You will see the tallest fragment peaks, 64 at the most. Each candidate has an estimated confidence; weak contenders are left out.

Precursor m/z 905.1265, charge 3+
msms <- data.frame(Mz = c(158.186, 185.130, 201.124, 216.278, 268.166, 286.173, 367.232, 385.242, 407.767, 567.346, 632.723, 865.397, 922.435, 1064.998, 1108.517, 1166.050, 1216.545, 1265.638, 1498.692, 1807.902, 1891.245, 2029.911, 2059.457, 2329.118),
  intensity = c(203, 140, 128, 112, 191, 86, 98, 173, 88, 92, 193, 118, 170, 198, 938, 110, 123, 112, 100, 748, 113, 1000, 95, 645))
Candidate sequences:
* LATVISVWNSDTQNPYHQQALAEK (90%)
Calculated monoisotopic mass: 2712.3507 Da | Precursor mass error: +2.6 ppm | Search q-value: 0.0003 | Species: Homo sapiens | Residues whose order the peaks leave open: L1-A2, S10-K24
Peak assignments: 2029.91 (y17); 1108.52 (y19(2+)); 2329.12 (y20); 1065.00 (y18(2+)); 268.17 (b3-18); 385.24 (b4); 922.44 (y16(2+)); 185.13 (b2); 201.12 (internal TV); 865.40 (y15(2+)); 367.23 (b4-18); 567.35 (b6-18); 286.17 (b3)

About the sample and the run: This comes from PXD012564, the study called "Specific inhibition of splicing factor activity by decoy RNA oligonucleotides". Sampled organism(s): Homo sapiens. Sample details: strain: HEK293; material: nuclear extract; extract: biotinylated RNA oligonucleotide pull-down. Protease used: trypsin. Instrument of acquisition: Q Exactive. The peak lists were processed by MaxQuant, which moves fragments of known charge to their 1+ m/z.